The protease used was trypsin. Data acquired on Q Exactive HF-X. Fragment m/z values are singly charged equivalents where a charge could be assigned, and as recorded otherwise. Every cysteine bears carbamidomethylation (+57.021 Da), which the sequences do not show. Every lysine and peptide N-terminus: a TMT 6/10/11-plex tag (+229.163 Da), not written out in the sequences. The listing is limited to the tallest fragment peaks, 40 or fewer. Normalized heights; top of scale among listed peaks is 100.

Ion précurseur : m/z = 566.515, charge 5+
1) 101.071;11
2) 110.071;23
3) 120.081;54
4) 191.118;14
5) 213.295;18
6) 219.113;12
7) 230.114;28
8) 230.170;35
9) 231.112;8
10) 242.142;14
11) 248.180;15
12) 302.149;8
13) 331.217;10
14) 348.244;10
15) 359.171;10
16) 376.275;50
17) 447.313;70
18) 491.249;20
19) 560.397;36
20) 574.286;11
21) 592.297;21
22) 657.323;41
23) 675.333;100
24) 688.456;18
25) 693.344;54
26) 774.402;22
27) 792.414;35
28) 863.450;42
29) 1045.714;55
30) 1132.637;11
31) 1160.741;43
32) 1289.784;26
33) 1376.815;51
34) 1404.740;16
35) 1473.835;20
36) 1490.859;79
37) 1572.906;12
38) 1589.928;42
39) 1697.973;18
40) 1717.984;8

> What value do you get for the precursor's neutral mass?
The value is 2827.539 Da, the product of (m/z − 1.00728) and 5.

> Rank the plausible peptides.
TCTTVAFTQVNSEDKGALAK (confidence 0.99)

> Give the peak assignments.
101.071 [immonium Q], 120.081 [immonium F], 191.118 [internal AF-CO], 219.113 [internal AF], 230.114 [internal TQ], 230.170 [intact tag], 331.217 [b_1], 376.275 [y_1], 447.313 [y_2], 491.249 [b_2], 560.397 [y_3], 574.286 [b_3-H2O], 592.297 [b_3], 675.333 [b_4-H2O], 688.456 [y_5], 693.344 [b_4], 774.402 [b_5-H2O], 792.414 [b_5], 863.450 [b_6], 1045.714 [y_6], 1160.741 [y_7], 1289.784 [y_8], 1376.815 [y_9], 1473.835 [y_10-NH3], 1490.859 [y_10], 1572.906 [y_11-NH3], 1589.928 [y_11], 1717.984 [y_12]

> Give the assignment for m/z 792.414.
m/z: 792.414 | Ion: b_5 | Description: the first 5 residues (TCTTV), charge 1+

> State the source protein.
Large ribosomal subunit protein eL8 (RPL7A, P62424), residues 198 to 217.